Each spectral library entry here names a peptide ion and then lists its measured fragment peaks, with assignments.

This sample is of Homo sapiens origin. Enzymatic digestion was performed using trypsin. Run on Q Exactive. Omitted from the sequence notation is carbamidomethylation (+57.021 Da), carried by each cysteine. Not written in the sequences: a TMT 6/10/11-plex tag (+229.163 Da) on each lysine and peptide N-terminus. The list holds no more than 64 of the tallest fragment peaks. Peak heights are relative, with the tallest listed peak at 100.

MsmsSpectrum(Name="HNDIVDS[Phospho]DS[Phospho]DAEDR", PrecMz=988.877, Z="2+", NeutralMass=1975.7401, Mz=[110.07, 112.09, 115.09, 116.07, 136.08, 157.11, 158.09, 167.08, 169.13, 173.09, 175.12, 175.16, 176.16, 188.16, 201.09, 230.17, 255.11, 255.14, 272.17, 273.12, 288.20, 290.15, 336.13, 339.23, 343.23, 367.23, 419.19, 423.16, 440.28, 472.21, 481.27, 490.22, 498.30, 524.31, 561.83, 567.26, 570.21, 596.30, 605.25, 672.36, 674.27, 681.38, 692.28, 709.38, 780.46, 789.30, 808.45, 858.32, 876.33, 890.90, 899.90, 915.53, 923.47, 973.35, 1072.41, 1107.52, 1125.54, 1185.50, 1203.51, 1291.57, 1300.53, 1414.57, 1622.65, 1623.66], h=[15, 14, 6, 9, 7, 5, 11, 3, 4, 4, 83, 15, 23, 13, 5, 87, 5, 4, 13, 9, 8, 30, 4, 17, 4, 28, 4, 4, 5, 5, 12, 56, 4, 4, 5, 6, 6, 100, 9, 5, 22, 5, 5, 26, 5, 6, 15, 16, 7, 24, 9, 4, 15, 9, 7, 6, 4, 16, 6, 6, 4, 5, 3, 5], annotation=["H immonium", "R-NH3 immonium", "", "", "", "y(1)-H2O", "y(1)-NH3", "", "", "int(AE-CO)", "y(1)", "", "", "", "int(AE)", "intact tag", "", "", "", "y(2)-NH3", "", "y(2)", "", "a(1)", "", "b(1)", "y(3)", "", "", "y(4)-H2O", "b(2)", "y(4)", "", "", "", "", "", "b(3)", "y(5)", "", "y(6)-H3PO4", "a(4)", "", "b(4)", "a(5)", "y(7)-H3PO4", "b(5)", "", "", "", "", "", "b(6)", "", "", "b(8)-H3PO4", "", "", "", "", "", "", "", ""])
Probability correct: 99%

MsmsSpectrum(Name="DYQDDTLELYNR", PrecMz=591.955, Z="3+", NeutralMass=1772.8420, Mz=[110.07, 112.09, 115.09, 116.07, 120.08, 136.08, 157.07, 158.09, 171.08, 175.12, 176.16, 181.06, 187.14, 197.13, 199.07, 202.07, 212.10, 215.14, 217.08, 225.12, 227.07, 230.07, 230.17, 238.08, 242.15, 243.13, 249.16, 255.11, 272.13, 273.21, 278.11, 289.16, 345.20, 376.27, 418.17, 435.20, 452.22, 463.31, 473.26, 475.34, 480.26, 508.26, 523.34, 525.29, 565.31, 585.24, 608.32, 636.32, 651.32, 665.40, 676.34, 694.35, 711.42, 712.42, 734.32, 751.34, 807.43, 849.35, 866.37, 908.48, 923.40, 939.42, 949.41, 967.42], h=[12, 9, 7, 7, 25, 100, 9, 23, 7, 54, 7, 9, 17, 20, 12, 8, 9, 31, 8, 8, 10, 25, 64, 8, 7, 29, 10, 20, 39, 16, 12, 19, 92, 52, 15, 21, 52, 13, 7, 9, 31, 73, 15, 52, 70, 12, 17, 45, 15, 8, 24, 81, 12, 18, 20, 50, 25, 8, 97, 7, 7, 13, 31, 25], annotation=["", "R-NH3 immonium", "", "", "", "Y immonium", "", "y(1)-NH3", "", "y(1)", "", "", "int(TL-CO)", "int(TL-H2O)", "int(DT-H2O)", "", "", "int(TL)", "int(DT)", "int(LE-H2O)", "", "", "intact tag", "", "", "int(LE)", "", "", "y(2)-NH3", "", "int(YN)", "y(2)", "b(1)", "", "", "y(3)-NH3", "y(3)", "", "", "", "a(2)", "b(2)", "", "", "y(4)", "", "a(3)", "b(3)", "", "", "y(5)-H2O", "y(5)", "", "", "b(4)-NH3", "b(4)", "y(6)", "b(5)-NH3", "b(5)", "y(7)", "", "a(6)", "b(6)-H2O", "b(6)"])
Probability correct: 99%

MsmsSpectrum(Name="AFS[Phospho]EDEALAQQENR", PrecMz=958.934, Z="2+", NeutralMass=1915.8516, Mz=[110.07, 112.09, 115.09, 120.08, 136.08, 158.09, 167.08, 169.10, 175.12, 176.16, 181.10, 183.15, 188.16, 199.07, 199.11, 211.14, 212.10, 217.08, 230.17, 240.10, 241.08, 245.08, 259.09, 272.13, 272.17, 273.21, 277.12, 289.16, 301.21, 352.15, 356.14, 376.27, 420.28, 448.27, 473.33, 477.32, 514.18, 517.30, 606.37, 646.34, 736.41, 745.36, 761.37, 779.38, 862.41, 890.41, 901.44, 910.44, 919.45, 929.48, 961.45, 962.45, 1041.51, 1058.52, 1059.53, 1074.53, 1075.53, 1146.57, 1274.63, 1372.61, 1519.68, 1644.74, 1661.75, 1662.76], h=[11, 10, 5, 10, 7, 13, 7, 5, 31, 12, 5, 19, 17, 5, 5, 8, 5, 5, 100, 9, 9, 5, 6, 9, 14, 32, 5, 16, 44, 5, 5, 24, 10, 15, 24, 9, 5, 12, 7, 8, 5, 8, 17, 6, 5, 11, 5, 28, 20, 13, 11, 13, 6, 12, 16, 8, 8, 7, 7, 5, 10, 7, 11, 13], annotation=["", "R-NH3 immonium", "", "F immonium", "", "y(1)-NH3", "", "", "y(1)", "", "", "", "", "", "", "", "", "", "intact tag", "", "", "", "", "y(2)-NH3", "", "a(1)", "", "y(2)", "b(1)", "", "", "", "a(2)", "b(2)", "", "", "", "b(3)-H3PO4", "", "b(4)-H3PO4", "", "y(6)", "b(5)-H3PO4", "", "", "b(6)-H3PO4", "", "", "", "y(8)", "b(7)-H3PO4", "b(7)-H3PO4 13C", "", "y(9)", "y(9) 13C", "b(8)-H3PO4", "b(8)-H3PO4 13C", "", "", "", "", "", "", ""])
Probability correct: 99%

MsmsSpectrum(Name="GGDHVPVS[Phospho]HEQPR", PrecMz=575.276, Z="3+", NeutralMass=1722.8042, Mz=[110.07, 112.09, 115.09, 158.09, 167.08, 169.13, 175.12, 176.16, 179.09, 197.13, 207.09, 230.17, 255.14, 266.15, 272.17, 275.65, 284.65, 298.65, 301.21, 336.13, 344.21, 353.67, 361.24, 367.17, 368.18, 375.21, 382.18, 382.22, 383.20, 387.25, 400.23, 402.25, 403.21, 417.71, 430.25, 458.23, 459.24, 464.19, 466.24, 475.33, 511.26, 526.29, 529.27, 532.25, 535.30, 552.31, 563.26, 568.30, 578.29, 596.30, 614.33, 622.33, 660.31, 666.33, 667.37, 695.37, 735.35, 753.36, 834.42, 862.41, 894.44, 914.45, 931.47, 949.48], h=[48, 2, 2, 3, 2, 8, 11, 2, 5, 2, 5, 10, 7, 2, 15, 2, 18, 12, 2, 2, 3, 3, 5, 2, 6, 2, 4, 2, 2, 7, 7, 2, 2, 3, 5, 3, 100, 4, 8, 3, 2, 11, 8, 3, 2, 2, 2, 16, 3, 38, 5, 5, 5, 7, 6, 3, 12, 3, 10, 3, 5, 3, 29, 5], annotation=["H immonium", "R-NH3 immonium", "", "y(1)-NH3", "", "int(VP-CO)", "y(1)", "", "", "int(VP)", "", "intact tag", "y(2)-NH3", "", "y(2)", "", "", "b(4)++", "", "", "b(2)", "", "", "", "y(6)-H3PO4++", "", "", "y(3)-H2O", "y(3)-NH3", "", "y(3)", "", "", "y(7)-H3PO4++", "", "", "b(3)", "", "y(8)-H3PO4++", "", "y(4)-H2O", "", "y(4)", "", "", "", "", "a(4)", "b(4)-H2O", "b(4)", "", "", "", "y(5)", "a(5)", "b(5)", "y(6)-H3PO4", "", "y(7)-H3PO4", "p++", "", "", "y(8)-H3PO4", ""])
Probability correct: 99%

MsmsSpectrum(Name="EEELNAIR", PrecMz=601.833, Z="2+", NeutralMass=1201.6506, Mz=[110.07, 112.09, 115.09, 116.07, 136.08, 141.10, 156.11, 157.13, 158.09, 167.08, 169.10, 175.12, 176.16, 186.09, 188.16, 195.08, 199.07, 213.09, 228.13, 230.17, 240.13, 241.08, 254.15, 259.09, 271.18, 288.20, 299.17, 331.22, 339.17, 342.13, 342.21, 359.21, 359.24, 376.27, 434.15, 456.26, 460.26, 473.28, 487.31, 488.25, 489.36, 505.18, 505.32, 523.21, 576.35, 586.37, 589.30, 617.30, 630.23, 673.28, 673.41, 702.39, 715.41, 730.38, 799.41, 816.43, 841.36, 844.42, 887.46, 915.46, 973.49, 1027.51, 1044.53, 1045.53], h=[11, 8, 6, 17, 9, 20, 10, 11, 27, 7, 18, 88, 7, 9, 15, 10, 5, 10, 11, 73, 5, 18, 5, 14, 16, 7, 12, 16, 6, 12, 5, 25, 7, 36, 5, 12, 11, 6, 28, 34, 8, 8, 20, 5, 18, 29, 23, 100, 6, 6, 15, 13, 17, 59, 6, 18, 5, 93, 9, 32, 11, 21, 41, 71], annotation=["", "R-NH3 immonium", "", "", "", "", "", "", "y(1)-NH3", "", "", "y(1)", "", "int(NA)", "", "", "", "", "int(LN)", "intact tag", "", "int(EE-H2O)", "", "int(EE)", "y(2)-NH3", "y(2)", "int(LNA)", "a(1)", "", "", "y(3)-NH3", "b(1)", "y(3)", "", "", "y(4)-NH3", "a(2)", "y(4)", "", "b(2)", "", "", "", "", "", "y(5)", "a(3)", "b(3)", "", "", "", "a(4)", "y(6)", "b(4)", "", "a(5)", "", "b(5)", "a(6)", "b(6)", "", "", "", ""])
Probability correct: 99%